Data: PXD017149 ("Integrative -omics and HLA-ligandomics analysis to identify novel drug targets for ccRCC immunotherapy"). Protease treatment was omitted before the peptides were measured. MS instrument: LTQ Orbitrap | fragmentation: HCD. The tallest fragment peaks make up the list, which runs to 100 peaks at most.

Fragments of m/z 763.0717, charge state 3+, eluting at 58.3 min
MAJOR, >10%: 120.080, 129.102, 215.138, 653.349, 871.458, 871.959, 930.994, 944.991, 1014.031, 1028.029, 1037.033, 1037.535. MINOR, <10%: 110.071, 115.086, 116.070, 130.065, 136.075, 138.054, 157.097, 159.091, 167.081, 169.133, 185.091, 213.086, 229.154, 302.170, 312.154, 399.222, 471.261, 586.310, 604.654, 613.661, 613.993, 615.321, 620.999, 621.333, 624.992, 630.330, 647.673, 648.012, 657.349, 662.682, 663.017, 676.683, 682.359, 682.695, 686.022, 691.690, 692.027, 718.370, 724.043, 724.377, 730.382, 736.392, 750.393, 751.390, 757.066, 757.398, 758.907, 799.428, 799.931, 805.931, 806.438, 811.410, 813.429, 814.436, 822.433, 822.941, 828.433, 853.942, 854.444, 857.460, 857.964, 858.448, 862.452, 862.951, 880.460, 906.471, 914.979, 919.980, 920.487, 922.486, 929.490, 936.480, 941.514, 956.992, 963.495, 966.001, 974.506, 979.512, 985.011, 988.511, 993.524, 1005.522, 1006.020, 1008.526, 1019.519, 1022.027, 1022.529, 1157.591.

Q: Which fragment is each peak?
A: y(2) +PV 215.14, y(3) +S 302.17, y(4) +P 399.22, y(8) 974.51, y(10)^2+ +ER 630.33, y(12)^2+ +IS 730.38, y(15)^2+ +REL 929.49, b(4) 586.31, b(6) +EL 828.43, b(7) +I 941.51, b(7)^2+ 471.26, b(9) +SE 1157.59, b(10)^2+ +R 657.35, b(11)^2+ +W 750.39, b(12)^2+ +K 814.44, b(13)^2+ +N 871.46, b(14)^2+ +F 944.99, b(15)^2+ +P 993.52, b(16)^2+ +S 1037.03, y(15)-18^2+ 920.49, b(6)-17 811.41, b(12)-17^2+ 805.93, b(13)-18^2+ 862.45, b(13)-17^2+ 862.95, b(14)-17^2+ 936.48, b(15)-17^2+ 985.01, b(16)-18^2+ 1028.03, prec-18^3+ 757.07, prec-17^3+ 757.40, internal PS-28 157.10, internal PS-18 167.08, internal PS 185.09, imm. F 120.08, imm. W 159.09, b(12)-17^2+ 13C 806.44, b(13)^2+ 13C 871.96, b(16)^2+ 13C 1037.54

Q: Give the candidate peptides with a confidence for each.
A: KWDRELISERWKNFPSPV
Assignment confidence: 99%

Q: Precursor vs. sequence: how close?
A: m/z calculated: 763.0709. Resulting error: +1.0 ppm.